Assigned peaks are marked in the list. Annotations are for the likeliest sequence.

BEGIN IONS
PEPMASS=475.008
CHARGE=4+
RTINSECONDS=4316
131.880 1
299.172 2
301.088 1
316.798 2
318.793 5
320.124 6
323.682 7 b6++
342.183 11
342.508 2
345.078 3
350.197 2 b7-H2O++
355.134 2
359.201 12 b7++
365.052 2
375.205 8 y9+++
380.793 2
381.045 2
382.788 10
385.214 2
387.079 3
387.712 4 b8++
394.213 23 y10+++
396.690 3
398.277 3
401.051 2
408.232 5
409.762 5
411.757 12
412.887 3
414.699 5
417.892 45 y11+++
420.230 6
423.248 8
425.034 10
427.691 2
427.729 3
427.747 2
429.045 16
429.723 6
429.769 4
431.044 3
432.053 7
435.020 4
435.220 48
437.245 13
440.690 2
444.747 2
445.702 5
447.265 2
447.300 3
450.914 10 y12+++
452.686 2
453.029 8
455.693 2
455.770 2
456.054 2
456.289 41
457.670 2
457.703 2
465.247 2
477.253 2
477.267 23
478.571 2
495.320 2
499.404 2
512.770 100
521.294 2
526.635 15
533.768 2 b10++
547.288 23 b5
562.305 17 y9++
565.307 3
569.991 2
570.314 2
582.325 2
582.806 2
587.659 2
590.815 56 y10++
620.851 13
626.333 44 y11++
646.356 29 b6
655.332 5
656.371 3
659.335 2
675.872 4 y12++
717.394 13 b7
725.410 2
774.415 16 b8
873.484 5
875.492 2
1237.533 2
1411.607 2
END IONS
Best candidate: DKGVFVAGYESLKKNEI
Match confidence: 90%
Share of listed intensity explained: 39%
Bond coverage: 5 of 16
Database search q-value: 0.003
Source protein: Integrator complex assembly factor WDR73 (WDR73, Q6P4I2)
Position in protein: 35-51
Taxon: Homo sapiens
Order taken from the database: D1-F5, Y9-E10, S11-I17

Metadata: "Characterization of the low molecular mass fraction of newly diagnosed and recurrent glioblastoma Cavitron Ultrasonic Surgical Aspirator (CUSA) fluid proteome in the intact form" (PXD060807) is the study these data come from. Taxon: Homo sapiens. Conditions of this sample: material: CUSA fluid from 5-ALA negative periphery; clinical group: recurrent glioblastoma; extract: <10 kDa filtrate, intact peptides (FASP); pooling: pooled across patients. The experiment did not involve protease digestion of the sample. The instrument in this experiment was LTQ Orbitrap Elite.